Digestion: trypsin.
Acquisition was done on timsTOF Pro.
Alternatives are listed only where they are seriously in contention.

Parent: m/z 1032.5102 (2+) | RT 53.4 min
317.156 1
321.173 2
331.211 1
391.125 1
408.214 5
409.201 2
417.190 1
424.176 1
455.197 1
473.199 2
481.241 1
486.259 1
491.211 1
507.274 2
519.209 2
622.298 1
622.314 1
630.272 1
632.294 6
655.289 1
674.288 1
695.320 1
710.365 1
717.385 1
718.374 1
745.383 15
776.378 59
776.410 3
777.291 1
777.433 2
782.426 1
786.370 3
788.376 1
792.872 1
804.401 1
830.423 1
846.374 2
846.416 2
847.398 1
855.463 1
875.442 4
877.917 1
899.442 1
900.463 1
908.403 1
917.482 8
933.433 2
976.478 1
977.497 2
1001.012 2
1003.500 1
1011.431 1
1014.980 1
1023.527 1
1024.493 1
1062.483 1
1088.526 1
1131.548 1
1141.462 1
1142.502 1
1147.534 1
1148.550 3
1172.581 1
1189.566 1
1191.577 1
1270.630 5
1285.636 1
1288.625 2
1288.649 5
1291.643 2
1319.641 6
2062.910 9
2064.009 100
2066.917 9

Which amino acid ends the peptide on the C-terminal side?
K, that is, lysine.

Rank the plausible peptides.
1) ILEEM[Oxidation]ITAGNTVPGDVSSSK (firm, 99%)

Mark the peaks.
y3 at 321.173, y4 at 408.214, y5 at 507.274, LEEM[Oxidation] internal at 519.209, y6 at 622.298, b5 at 632.294, a6 at 717.385, b6 at 745.383, y8 at 776.378, b7-CH4SO at 782.426, b7 at 846.416, y9 at 875.442, b8-H2O at 899.442, b8 at 917.482, y10 at 976.478, parent-H2O²⁺ at 1023.527, b10 at 1088.526, b11 at 1189.566, b12-H2O at 1270.630, b12 at 1288.649, y14 at 1319.641, parent at 2064.009